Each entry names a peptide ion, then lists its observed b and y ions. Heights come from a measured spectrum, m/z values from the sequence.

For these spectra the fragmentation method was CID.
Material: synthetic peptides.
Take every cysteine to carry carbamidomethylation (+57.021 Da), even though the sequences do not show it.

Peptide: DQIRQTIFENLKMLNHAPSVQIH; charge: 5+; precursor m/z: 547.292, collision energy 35
156.077 -- 1 y(1), 199.113 -- 1 y(3)(2+), 244.093 -- 7 b(2)
248.648 -- 1 y(4)(2+), 257.143 -- 1 b(4)(2+), 269.161 -- 1 y(2)
321.172 -- 2 b(5)(2+), 357.177 -- 1 b(3), 371.696 -- 4 b(6)(2+)
372.537 -- 2 y(10)(3+), 376.208 -- 2 y(7)(2+), 397.219 -- 1 y(3)
416.217 -- 1 y(11)(3+), 428.238 -- 6 b(7)(2+), 496.272 -- 4 b(12)(3+)
496.288 -- 4 y(4), 496.610 -- 4 y(13)(3+), 513.278 -- 1 b(4)
534.624 -- 3 y(14)(3+), 539.952 -- 1 b(13)(3+), 558.301 -- 1 y(10)(2+)
566.293 -- 2 b(9)(2+), 577.638 -- 3 y(15)(3+), 577.647 -- 3 b(14)(3+)
583.320 -- 2 y(5), 615.661 -- 2 b(15)(3+), 623.315 -- 100 b(10)(2+)
623.822 -- 100 y(11)(2+), 641.337 -- 2 b(5), 661.347 -- 3 b(16)(3+)
664.356 -- 7 y(17)(3+), 680.373 -- 29 y(6), 685.026 -- 5 b(17)(3+)
687.869 -- 2 y(12)(2+), 698.038 -- 3 y(18)(3+), 717.377 -- 1 b(18)(3+)
740.725 -- 2 y(19)(3+), 742.384 -- 5 b(6), 744.411 -- 1 y(13)(2+)
746.388 -- 1 b(19)(3+), 751.410 -- 2 y(7), 779.411 -- 1 b(20)(3+)
792.758 -- 1 y(20)(3+), 801.433 -- 1 y(14)(2+), 809.424 -- 1 b(13)(2+)
822.097 -- 1 b(21)(3+), 830.453 -- 1 y(21)(3+), 855.468 -- 1 b(7)
859.792 -- 1 b(22)(3+), 888.469 -- 1 y(8), 922.988 -- 1 b(15)(2+)
939.488 -- 1 y(16)(2+), 991.517 -- 1 b(16)(2+), 1002.512 -- 1 y(9)
1002.537 -- 1 b(8), 1027.036 -- 1 b(17)(2+), 1046.554 -- 1 y(18)(2+)
1110.583 -- 1 y(19)(2+), 1115.596 -- 1 y(10), 1168.613 -- 1 b(20)(2+)
1188.634 -- 1 y(20)(2+), 1245.622 -- 1 b(10), 1246.636 -- 1 y(11)
1309.205 -- 1 y(22)(2+), 1358.706 -- 1 b(11), 1487.815 -- 1 y(13)

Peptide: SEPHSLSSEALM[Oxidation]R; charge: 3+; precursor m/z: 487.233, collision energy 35
175.119 -- 3 y(1), 217.082 -- 17 b(2), 218.123 -- 3 y(3)(2+)
226.100 -- 1 b(4)(2+), 253.641 -- 4 y(4)(2+), 314.135 -- 1 b(3)
318.163 -- 1 y(5)(2+), 322.154 -- 10 y(2), 326.158 -- 2 b(6)(2+)
361.679 -- 7 y(6)(2+), 369.674 -- 3 b(7)(2+), 405.195 -- 6 y(7)(2+)
413.190 -- 3 b(8)(2+), 435.238 -- 25 y(3), 451.194 -- 4 b(4)
461.737 -- 2 y(8)(2+), 477.712 -- 28 b(9)(2+), 505.253 -- 2 y(9)(2+)
506.276 -- 33 y(4), 513.230 -- 15 b(10)(2+), 569.772 -- 4 b(11)(2+)
573.782 -- 1 y(10)(2+), 622.309 -- 100 y(11)(2+), 635.318 -- 7 y(5)
643.290 -- 2 b(12)(2+), 651.310 -- 4 b(6), 686.830 -- 1 y(12)(2+)
722.350 -- 4 y(6), 738.342 -- 8 b(7), 809.382 -- 5 y(7)
825.374 -- 2 b(8), 922.466 -- 1 y(8), 954.416 -- 2 b(9)
1009.498 -- 1 y(9), 1025.453 -- 1 b(10), 1138.537 -- 1 b(11)

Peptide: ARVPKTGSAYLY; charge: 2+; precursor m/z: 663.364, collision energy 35
182.081 -- 1 y(1), 228.146 -- 19 b(2), 295.165 -- 9 y(2)
327.208 -- 33 b(6)(2+), 327.214 -- 33 b(3), 355.719 -- 1 b(7)(2+)
399.235 -- 4 b(8)(2+), 424.267 -- 5 b(4), 434.754 -- 9 b(9)(2+)
458.229 -- 4 y(3), 500.261 -- 1 y(9)(2+), 516.285 -- 32 b(10)(2+)
529.266 -- 1 y(4), 549.795 -- 13 y(10)(2+), 552.362 -- 37 b(5)
572.827 -- 100 b(11)(2+), 616.298 -- 1 y(5), 627.846 -- 1 y(11)(2+)
653.409 -- 8 b(6), 673.319 -- 1 y(6), 710.431 -- 10 b(7)
774.367 -- 4 y(7), 797.463 -- 6 b(8), 868.500 -- 23 b(9)
902.462 -- 1 y(8), 999.515 -- 9 y(9), 1031.563 -- 18 b(10)
1098.583 -- 5 y(10), 1144.647 -- 3 b(11)

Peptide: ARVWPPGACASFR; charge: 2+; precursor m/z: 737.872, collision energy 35
228.146 -- 13 b(2), 322.187 -- 9 y(2), 327.214 -- 9 b(3)
354.203 -- 14 b(6)(2+), 356.166 -- 1 y(6)(2+), 384.677 -- 6 y(7)(2+)
409.219 -- 7 y(3), 418.232 -- 11 b(8)(2+), 433.203 -- 29 y(8)(2+)
480.257 -- 13 y(4), 481.729 -- 27 y(9)(2+), 498.248 -- 6 b(9)(2+)
513.293 -- 72 b(4), 533.766 -- 13 b(10)(2+), 577.282 -- 21 b(11)(2+)
610.346 -- 32 b(5), 624.303 -- 36 y(11)(2+), 640.287 -- 15 y(5)
650.816 -- 26 b(12)(2+), 702.354 -- 90 y(12)(2+), 707.399 -- 86 b(6)
711.324 -- 18 y(6), 764.420 -- 3 b(7), 768.346 -- 7 y(7)
835.457 -- 11 b(8), 865.398 -- 28 y(8), 962.451 -- 100 y(9)
995.488 -- 8 b(9), 1066.525 -- 10 b(10), 1148.531 -- 29 y(10)
1153.557 -- 2 b(11), 1247.599 -- 33 y(11), 1300.625 -- 18 b(12)

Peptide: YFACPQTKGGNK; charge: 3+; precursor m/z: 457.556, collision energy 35
131.081 -- 1 y(2)(2+), 147.113 -- 1 y(1), 261.156 -- 1 y(2)
302.674 -- 1 y(6)(2+), 311.139 -- 12 b(2), 318.177 -- 1 y(3)
366.704 -- 1 y(7)(2+), 375.199 -- 1 y(4), 382.176 -- 1 b(3)
415.230 -- 6 y(8)(2+), 495.245 -- 7 y(9)(2+), 498.734 -- 1 b(8)(2+)
503.294 -- 1 y(5), 527.245 -- 1 b(9)(2+), 530.764 -- 100 y(10)(2+)
542.207 -- 1 b(4), 604.298 -- 15 y(11)(2+), 604.341 -- 15 y(6)
612.777 -- 1 b(11)(2+), 732.400 -- 1 y(7), 767.318 -- 1 b(6)
829.453 -- 2 y(8), 868.366 -- 1 b(7), 996.461 -- 1 b(8)
1060.520 -- 1 y(10), 1110.504 -- 1 b(10)